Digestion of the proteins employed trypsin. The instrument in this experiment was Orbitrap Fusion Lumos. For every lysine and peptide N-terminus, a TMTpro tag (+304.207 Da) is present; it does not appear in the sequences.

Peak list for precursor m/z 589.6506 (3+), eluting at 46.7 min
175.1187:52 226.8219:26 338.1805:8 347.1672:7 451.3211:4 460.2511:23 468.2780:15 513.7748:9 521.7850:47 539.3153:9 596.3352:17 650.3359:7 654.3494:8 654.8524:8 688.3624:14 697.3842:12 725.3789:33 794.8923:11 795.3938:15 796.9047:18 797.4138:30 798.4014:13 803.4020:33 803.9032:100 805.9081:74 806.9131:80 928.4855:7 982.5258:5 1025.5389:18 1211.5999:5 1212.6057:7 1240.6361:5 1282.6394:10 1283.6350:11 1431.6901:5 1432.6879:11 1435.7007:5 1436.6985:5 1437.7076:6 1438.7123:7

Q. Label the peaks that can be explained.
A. y1+ at 175.1187; y3+ at 347.1672; y4+ at 460.2511; b1+ at 468.2780; y9++ at 521.7850; b2+ at 539.3153; b3+ at 596.3352; y12++ at 650.3359; b9++ at 654.3494; b9++ M+1 at 654.8524; y6+ at 688.3624; a4+ at 697.3842; b4+ at 725.3789; y8-NH3+ at 928.4855; y9-NH3+ at 1025.5389; y11-NH3+ at 1211.5999; y11-NH3+ M+1 at 1212.6057; y12-NH3+ at 1282.6394; y12-NH3+ M+1 at 1283.6350

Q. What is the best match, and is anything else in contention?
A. YAGEPTRVEIGDR - 99%

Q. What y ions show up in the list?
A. y1, y3, y4, y6, y9 and y12.

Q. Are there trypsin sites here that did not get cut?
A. The chain stayed uncut after R7, which makes 1.

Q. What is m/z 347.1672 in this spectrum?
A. Identity of m/z 347.1672: y3+ - the last 3 residues (GDR), charge 1+.